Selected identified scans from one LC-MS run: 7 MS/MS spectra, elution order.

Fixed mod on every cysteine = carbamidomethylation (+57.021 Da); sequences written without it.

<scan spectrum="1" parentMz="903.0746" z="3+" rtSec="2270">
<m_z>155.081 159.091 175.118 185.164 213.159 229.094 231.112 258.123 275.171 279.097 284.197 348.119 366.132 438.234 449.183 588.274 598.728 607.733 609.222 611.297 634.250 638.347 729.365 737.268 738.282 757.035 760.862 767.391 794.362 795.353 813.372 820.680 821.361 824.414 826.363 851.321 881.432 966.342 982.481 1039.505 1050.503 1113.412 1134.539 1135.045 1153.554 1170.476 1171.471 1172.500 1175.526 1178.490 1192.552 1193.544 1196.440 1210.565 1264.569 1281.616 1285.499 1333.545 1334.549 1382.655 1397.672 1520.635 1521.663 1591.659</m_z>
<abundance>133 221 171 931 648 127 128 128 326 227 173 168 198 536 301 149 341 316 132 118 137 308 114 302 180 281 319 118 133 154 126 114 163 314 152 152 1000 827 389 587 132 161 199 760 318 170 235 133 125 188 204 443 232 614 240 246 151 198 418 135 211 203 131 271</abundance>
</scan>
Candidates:
#1 VIPGFM(+15.99)CQGGDFTAGNGTGGESIYGAK 99%
Elemental formula: C116H175N31O40S2
Interpreted peaks: 155.081 -> int PG, 185.164 -> a2, 213.159 -> b2, 229.094 -> int GNG, 275.171 -> y3, 438.234 -> y4, 449.183 -> int PGFM(+15.99), 638.347 -> y6, 737.268 -> int PGFM(+15.99)CQ, 767.391 -> y7, 821.361 -> b7, 824.414 -> y8, 881.432 -> y9, 982.481 -> y10, 1039.505 -> y11, 1153.554 -> y12, 1178.490 -> b11, 1192.552 -> y13-H2O, 1193.544 -> y13-NH3, 1210.565 -> y13, 1264.569 -> y14-NH3, 1281.616 -> y14, 1382.655 -> y15

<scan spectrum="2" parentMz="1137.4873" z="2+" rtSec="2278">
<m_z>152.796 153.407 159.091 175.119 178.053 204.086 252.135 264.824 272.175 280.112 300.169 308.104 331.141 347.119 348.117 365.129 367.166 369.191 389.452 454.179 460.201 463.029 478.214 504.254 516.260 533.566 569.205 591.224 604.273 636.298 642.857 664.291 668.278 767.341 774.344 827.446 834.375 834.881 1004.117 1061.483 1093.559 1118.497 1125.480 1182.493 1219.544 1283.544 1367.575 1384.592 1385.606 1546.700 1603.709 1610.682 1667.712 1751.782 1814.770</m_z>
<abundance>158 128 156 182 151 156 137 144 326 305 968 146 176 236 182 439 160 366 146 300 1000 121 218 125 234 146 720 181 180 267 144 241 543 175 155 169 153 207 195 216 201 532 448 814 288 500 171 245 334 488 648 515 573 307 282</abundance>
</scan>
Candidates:
#1 IWCFGPETTGPNM(+15.99)VVDM(+15.99)CK 99%
Elemental formula: C97H148N24O31S4
Interpreted peaks: 159.091 -> imm(W), 272.175 -> a2, 280.112 -> int CF-CO, 300.169 -> b2, 308.104 -> int CF, 347.119 -> int WC, 365.129 -> int CFG, 454.179 -> y3, 460.201 -> b3, 569.205 -> y4, 604.273 -> y5-CH4SO, 636.298 -> a5, 664.291 -> b5, 668.278 -> y5, 767.341 -> y6, 1118.497 -> y10-CH4SO, 1125.480 -> y9, 1182.493 -> y10, 1219.544 -> y11-CH4SO, 1283.544 -> y11, 1367.575 -> y12-NH3, 1384.592 -> y12, 1385.606 -> y12 isotope, 1603.709 -> y15-CH4SO, 1610.682 -> y14, 1667.712 -> y15, 1814.770 -> y16

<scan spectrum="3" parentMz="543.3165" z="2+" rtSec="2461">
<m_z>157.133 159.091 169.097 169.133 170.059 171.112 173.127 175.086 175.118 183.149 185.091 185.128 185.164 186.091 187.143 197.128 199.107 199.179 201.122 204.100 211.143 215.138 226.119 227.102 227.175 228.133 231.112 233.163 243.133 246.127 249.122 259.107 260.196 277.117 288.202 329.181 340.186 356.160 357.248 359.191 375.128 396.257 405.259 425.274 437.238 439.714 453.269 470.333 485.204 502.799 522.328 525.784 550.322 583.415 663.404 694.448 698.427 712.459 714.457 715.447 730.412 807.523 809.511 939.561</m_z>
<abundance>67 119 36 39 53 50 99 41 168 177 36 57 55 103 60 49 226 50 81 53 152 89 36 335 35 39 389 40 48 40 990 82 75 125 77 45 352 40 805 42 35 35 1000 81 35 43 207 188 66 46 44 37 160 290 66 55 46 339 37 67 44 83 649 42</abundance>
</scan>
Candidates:
#1 EFPELLPIK 99%
Elemental formula: C53H84N10O14
Interpreted peaks: 183.149 -> int LP-CO, 199.107 -> int PE-CO, 199.179 -> int LL-CO, 211.143 -> int LP, 215.138 -> int EL-CO, 227.102 -> int PE, 227.175 -> int LL, 243.133 -> int EL, 249.122 -> a2, 259.107 -> b2-H2O, 260.196 -> y2, 277.117 -> b2, 340.186 -> int PEL, 356.160 -> b3-H2O, 357.248 -> y3, 396.257 -> y7-H2O 2+, 405.259 -> y7 2+, 453.269 -> int PELL, 470.333 -> y4, 485.204 -> b4-H2O, 550.322 -> int PELLP, 583.415 -> y5, 663.404 -> int PELLPI, 694.448 -> y6-H2O, 712.459 -> y6, 809.511 -> y7

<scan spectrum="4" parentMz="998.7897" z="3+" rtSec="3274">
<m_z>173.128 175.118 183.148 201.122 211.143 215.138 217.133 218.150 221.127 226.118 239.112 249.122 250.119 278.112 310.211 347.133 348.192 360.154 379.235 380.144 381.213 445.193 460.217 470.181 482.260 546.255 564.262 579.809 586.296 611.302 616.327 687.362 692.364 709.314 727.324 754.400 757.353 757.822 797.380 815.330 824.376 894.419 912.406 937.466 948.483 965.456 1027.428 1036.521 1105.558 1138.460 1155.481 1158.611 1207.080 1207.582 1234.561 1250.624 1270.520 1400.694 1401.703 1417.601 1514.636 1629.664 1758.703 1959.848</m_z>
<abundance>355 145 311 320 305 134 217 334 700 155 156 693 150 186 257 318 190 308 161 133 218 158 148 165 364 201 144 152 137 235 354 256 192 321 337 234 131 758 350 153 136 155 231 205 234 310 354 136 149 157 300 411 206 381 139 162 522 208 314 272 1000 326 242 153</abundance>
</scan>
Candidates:
#1 TFVSEYPIVSIEDPFDQDDWETYAK 99%
Elemental formula: C138H192N28O47
Interpreted peaks: 183.148 -> int PI-CO, 201.122 -> y2-NH3, 211.143 -> int PI, 218.150 -> y2, 221.127 -> a2, 249.122 -> b2, 310.211 -> int PIV, 348.192 -> b3, 360.154 -> int DPF, 380.144 -> int SEY, 381.213 -> y3, 445.193 -> int SIED, 482.260 -> y4, 546.255 -> b5-H2O, 564.262 -> b5, 611.302 -> y5, 709.314 -> b6-H2O, 727.324 -> b6, 757.822 -> y12 2+, 797.380 -> y6, 815.330 -> y13 2+, 824.376 -> b7, 912.406 -> y7, 937.466 -> b8, 1027.428 -> y8, 1036.521 -> b9, 1105.558 -> b10-H2O, 1138.460 -> y9-NH3, 1155.481 -> y9, 1270.520 -> y10, 1417.601 -> y11, 1514.636 -> y12, 1629.664 -> y13, 1758.703 -> y14

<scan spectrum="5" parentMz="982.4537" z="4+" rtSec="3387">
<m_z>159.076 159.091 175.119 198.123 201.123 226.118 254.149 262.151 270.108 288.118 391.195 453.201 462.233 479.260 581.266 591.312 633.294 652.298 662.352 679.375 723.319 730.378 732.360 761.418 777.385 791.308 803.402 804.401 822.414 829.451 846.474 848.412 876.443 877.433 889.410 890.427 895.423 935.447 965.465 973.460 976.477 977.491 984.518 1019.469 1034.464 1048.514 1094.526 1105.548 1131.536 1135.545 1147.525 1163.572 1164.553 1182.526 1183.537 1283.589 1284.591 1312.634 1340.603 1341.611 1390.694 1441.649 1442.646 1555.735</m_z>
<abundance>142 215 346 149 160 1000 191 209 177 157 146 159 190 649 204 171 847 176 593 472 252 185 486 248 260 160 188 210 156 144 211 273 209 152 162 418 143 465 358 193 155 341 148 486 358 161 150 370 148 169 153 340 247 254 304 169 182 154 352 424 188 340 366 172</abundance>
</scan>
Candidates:
#1 YLGPFSAQTPSYLTGEFPGDYGWDTAGLSADPEAFAK 90%
Elemental formula: C182H252N40O58
Interpreted peaks: 159.091 -> imm(W), 201.123 -> y2-NH3, 270.108 -> int PGD, 288.118 -> int TGE, 662.352 -> y6, 777.385 -> y7, 848.412 -> y8, 935.447 -> y9, 965.465 -> b9, 1034.464 -> y20 2+, 1048.514 -> y10, 1105.548 -> y11, 1131.536 -> b11-H2O, 1312.634 -> b12

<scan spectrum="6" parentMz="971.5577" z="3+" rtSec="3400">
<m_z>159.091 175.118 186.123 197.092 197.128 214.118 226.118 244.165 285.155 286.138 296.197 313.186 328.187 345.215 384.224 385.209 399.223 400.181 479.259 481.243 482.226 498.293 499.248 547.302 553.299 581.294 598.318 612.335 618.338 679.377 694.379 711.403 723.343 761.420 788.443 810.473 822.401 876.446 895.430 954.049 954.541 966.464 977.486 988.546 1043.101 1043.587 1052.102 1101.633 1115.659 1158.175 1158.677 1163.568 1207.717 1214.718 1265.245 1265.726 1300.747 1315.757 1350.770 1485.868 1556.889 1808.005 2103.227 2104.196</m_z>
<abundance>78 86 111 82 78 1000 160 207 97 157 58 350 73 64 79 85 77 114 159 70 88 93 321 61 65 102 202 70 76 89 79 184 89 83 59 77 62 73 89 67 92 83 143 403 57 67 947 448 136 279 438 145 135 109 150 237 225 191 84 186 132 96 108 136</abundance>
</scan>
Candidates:
#1 VNVADVIVPVVGGHAGITILPLFSQATPK 99%
Elemental formula: C135H222N34O37
Interpreted peaks: 186.123 -> a2, 197.092 -> b2-NH3, 197.128 -> int VP, 214.118 -> b2, 244.165 -> y2, 285.155 -> int NVA, 286.138 -> int VAD, 296.197 -> int VPV, 313.186 -> b3, 328.187 -> y3-NH3, 345.215 -> y3, 384.224 -> b4, 385.209 -> int VADV, 399.223 -> y4-NH3, 400.181 -> int NVAD, 481.243 -> b5-H2O, 482.226 -> b5-NH3, 499.248 -> b5, 547.302 -> int PVVGGH, 581.294 -> b6-NH3, 598.318 -> b6, 694.379 -> b7-NH3, 711.403 -> b7, 810.473 -> b8, 954.049 -> y19 2+, 954.541 -> b20-NH3 2+, 988.546 -> y9, 1043.101 -> y21-H2O 2+, 1043.587 -> y21-NH3 2+, 1052.102 -> y21 2+, 1101.633 -> y10, 1158.175 -> y23 2+, 1158.677 -> y23 2+ isotope, 1207.717 -> y24 2+, 1214.718 -> y11, 1265.245 -> y25 2+, 1300.747 -> y26 2+, 1315.757 -> y12, 1485.868 -> y14, 1556.889 -> y15, 1808.005 -> y18, 2103.227 -> y21

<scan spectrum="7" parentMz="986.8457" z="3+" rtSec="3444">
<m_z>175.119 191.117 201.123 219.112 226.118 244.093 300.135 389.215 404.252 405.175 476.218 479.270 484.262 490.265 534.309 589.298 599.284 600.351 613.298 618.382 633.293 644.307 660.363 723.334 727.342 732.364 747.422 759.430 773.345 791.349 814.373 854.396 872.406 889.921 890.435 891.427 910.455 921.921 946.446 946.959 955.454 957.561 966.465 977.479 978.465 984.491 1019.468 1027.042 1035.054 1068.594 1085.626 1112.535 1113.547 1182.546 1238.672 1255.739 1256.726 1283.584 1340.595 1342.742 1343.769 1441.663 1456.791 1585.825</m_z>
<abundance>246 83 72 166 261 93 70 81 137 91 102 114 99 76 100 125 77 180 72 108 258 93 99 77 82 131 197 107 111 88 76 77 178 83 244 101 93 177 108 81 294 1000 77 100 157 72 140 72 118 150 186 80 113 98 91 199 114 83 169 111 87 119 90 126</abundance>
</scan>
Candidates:
#1 AFADALDSVPMALAENSGLQPIETLSAVK 99%
Elemental formula: C130H212N32O44S
Interpreted peaks: 191.117 -> a2, 201.123 -> int LS, 219.112 -> b2, 226.118 -> int QP, 244.093 -> int EN, 300.135 -> int PMA, 404.252 -> y4, 405.175 -> b4, 476.218 -> b5, 484.262 -> int PMALA, 534.309 -> y10-H2O 2+, 589.298 -> b6, 613.298 -> int PMALAE, 618.382 -> y6, 747.422 -> y7, 773.345 -> b8-H2O, 791.349 -> b8, 872.406 -> b9-H2O, 890.435 -> b9, 957.561 -> y9, 1035.054 -> y20 2+, 1068.594 -> y10-NH3, 1085.626 -> y10, 1255.739 -> y12, 1342.742 -> y13, 1456.791 -> y14, 1585.825 -> y15

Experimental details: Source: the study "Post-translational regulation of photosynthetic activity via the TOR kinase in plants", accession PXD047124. Species sampled: Nicotiana benthamiana. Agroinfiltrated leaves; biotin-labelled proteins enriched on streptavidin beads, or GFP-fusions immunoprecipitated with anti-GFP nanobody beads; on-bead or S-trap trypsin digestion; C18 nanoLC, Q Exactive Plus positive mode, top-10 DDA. Experimental condition: material: leaf; treatment: biotin labelling; time: 2 h; extract: streptavidin enrichment of biotinylated proteins. Proteins were digested with trypsin. The data were collected using HCD fragmentation.